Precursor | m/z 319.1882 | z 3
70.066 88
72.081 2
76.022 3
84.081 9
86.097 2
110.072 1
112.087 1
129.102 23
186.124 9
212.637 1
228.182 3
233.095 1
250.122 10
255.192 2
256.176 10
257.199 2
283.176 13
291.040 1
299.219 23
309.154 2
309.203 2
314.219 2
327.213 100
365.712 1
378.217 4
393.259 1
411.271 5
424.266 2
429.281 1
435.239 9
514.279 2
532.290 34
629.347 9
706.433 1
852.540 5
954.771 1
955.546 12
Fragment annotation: {"250.122": "y2 +KC", "378.217": "y3 +K", "435.239": "y4 +G", "532.290": "y5 +P", "629.347": "y6 +P", "256.176": "b2 +RV", "327.213": "b3 +A", "424.266": "b4 +P", "212.637": "b4++", "706.433": "b7 +PGK", "233.095": "y2-NH3", "309.203": "b3-H2O", "228.182": "a2", "299.219": "a3", "955.546": "prec", "186.124": "int. GK", "257.199": "int. KK", "283.176": "int. PGK", "314.219": "int. GKK", "411.271": "int. PGKK", "70.066": "imm(P)", "72.081": "imm(V)", "84.081": "imm(K-NH3)", "112.087": "imm(R-NH3)"}
Proposed peptides:
1) RVAPPGKKC - 99%
Modifications: none
Monoisotopic mass: 954.5433 Da
Share of listed intensity explained: 89%
Protein match: N-acylglucosamine 2-epimerase (RENBP, P51606)
Protein positions: 106-114
Species: Homo sapiens
Measured neutral mass: 954.543 Da
Order not fixed by the main ion series: R1-V2, K8-C9

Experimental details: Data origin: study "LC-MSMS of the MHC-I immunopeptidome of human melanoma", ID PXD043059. Sample origin: Homo sapiens. Sample details: extract: MHC class I immunoprecipitated peptides. The peptides were measured without protease digestion. Spectra from orbitrap.